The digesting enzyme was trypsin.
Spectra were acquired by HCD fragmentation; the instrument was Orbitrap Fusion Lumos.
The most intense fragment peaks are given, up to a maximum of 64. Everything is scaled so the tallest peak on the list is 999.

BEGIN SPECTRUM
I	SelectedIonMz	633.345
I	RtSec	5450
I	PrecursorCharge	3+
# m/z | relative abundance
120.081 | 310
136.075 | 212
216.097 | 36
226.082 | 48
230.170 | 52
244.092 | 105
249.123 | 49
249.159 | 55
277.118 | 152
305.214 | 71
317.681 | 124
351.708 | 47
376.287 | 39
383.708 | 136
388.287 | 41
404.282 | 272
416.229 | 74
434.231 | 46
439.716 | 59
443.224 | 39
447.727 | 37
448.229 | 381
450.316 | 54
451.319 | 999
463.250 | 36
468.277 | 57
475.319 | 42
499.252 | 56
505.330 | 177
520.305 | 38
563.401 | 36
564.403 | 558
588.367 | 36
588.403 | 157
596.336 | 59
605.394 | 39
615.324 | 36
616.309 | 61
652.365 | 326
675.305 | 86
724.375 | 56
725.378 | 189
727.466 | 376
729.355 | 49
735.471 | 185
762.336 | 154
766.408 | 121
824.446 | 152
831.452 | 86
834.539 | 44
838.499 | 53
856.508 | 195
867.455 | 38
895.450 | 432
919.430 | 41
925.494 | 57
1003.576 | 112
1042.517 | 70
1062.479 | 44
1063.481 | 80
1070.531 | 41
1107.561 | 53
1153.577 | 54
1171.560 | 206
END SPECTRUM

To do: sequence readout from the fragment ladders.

With a charge of 3+, the precursor at m/z 633.345 amounts to 1897.013 Da as a neutral molecule.

In the y series, reading runs from the C-terminus and begins at water plus a proton (19.018):
y1 451.319: +432.301 = K(+304.21)
y2 564.403: +113.084 = L/I
y3 727.466: +163.063 = Y
y4 856.508: +129.042 = E
y5 1003.576: +147.068 = F
MH+ exceeds the last y ion by 894.44, corresponding to a gap (residues unknown)

The b ladder begins at 1.007 (a proton) and is read from the N-terminus:
b1 404.282: +403.275 = V with the terminal +304.21
b2 505.330: +101.048 = T
b3 652.365: +147.035 = M(+15.99)
b4 766.408: +114.043 = N
b5 895.450: +129.042 = E
b6 1042.517: +147.067 = F
b7 1171.560: +129.043 = E
Last b -> MH+ - H2O (whole peptide): 708.45 = a gap (residues unknown)

Matched peptide: (+304.21)-VTM(+15.99)NEFEYLK(+304.21). Calculated mass: 1897.015 Da. The ladders do not distinguish L from I.

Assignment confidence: high
Matched peaks:
451.32  y1
564.40  y2
895.45  b5
727.47  y3
652.37  b3
120.08  immonium F
404.28  b1
136.08  immonium Y
1171.56  b7
856.51  y4
505.33  b2
277.12  internal EF
766.41  b4
1003.58  y5
244.09  internal NE
831.45  b5-CH4SO
305.21  tag ion
1042.52  b6
1107.56  b7-CH4SO
838.50  y4-H2O
249.12  internal EF-CO
226.08  internal NE-H2O
376.29  a1
867.46  a5
615.32  y7-NH3^2
216.10  internal NE-CO
588.37  b3-CH4SO